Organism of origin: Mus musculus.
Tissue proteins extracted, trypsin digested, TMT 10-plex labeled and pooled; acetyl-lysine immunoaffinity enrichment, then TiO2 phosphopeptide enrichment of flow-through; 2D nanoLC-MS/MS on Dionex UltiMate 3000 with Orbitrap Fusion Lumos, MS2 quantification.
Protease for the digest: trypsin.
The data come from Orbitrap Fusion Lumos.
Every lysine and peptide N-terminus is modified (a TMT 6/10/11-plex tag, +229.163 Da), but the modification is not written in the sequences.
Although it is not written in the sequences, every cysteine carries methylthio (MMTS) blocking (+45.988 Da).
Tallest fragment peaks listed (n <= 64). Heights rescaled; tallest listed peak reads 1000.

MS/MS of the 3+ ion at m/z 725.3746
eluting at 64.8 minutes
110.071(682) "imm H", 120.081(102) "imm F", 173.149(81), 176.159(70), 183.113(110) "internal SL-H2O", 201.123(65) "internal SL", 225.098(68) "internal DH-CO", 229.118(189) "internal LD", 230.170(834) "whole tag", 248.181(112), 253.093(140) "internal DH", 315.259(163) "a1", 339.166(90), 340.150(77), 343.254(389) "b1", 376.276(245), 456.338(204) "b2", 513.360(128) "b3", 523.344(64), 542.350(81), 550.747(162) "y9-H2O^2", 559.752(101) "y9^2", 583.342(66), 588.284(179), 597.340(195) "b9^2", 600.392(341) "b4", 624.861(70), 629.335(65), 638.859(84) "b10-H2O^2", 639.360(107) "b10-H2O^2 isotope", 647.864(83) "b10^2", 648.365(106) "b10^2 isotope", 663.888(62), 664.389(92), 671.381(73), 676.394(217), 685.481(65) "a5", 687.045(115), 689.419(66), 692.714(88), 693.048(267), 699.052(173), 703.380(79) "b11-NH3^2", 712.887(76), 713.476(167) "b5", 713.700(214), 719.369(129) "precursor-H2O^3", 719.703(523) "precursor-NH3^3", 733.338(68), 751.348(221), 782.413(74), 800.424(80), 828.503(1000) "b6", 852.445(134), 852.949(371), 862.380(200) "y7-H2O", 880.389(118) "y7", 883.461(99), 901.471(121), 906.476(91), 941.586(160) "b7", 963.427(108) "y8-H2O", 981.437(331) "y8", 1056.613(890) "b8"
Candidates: {"LLGSLDIDHTQYQFGHT": "99%"}
Modifications: only the fixed ones
Molecular formula: C95[13C]4H149N24[15N]O30
Calculated mass: 2173.1007 Da
Share of listed intensity explained: 67%
Backbone bonds with an ion: 10 of 16
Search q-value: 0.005
From protein: Myosin-7B (Myh7b, A2AQP0)
Species: Mus musculus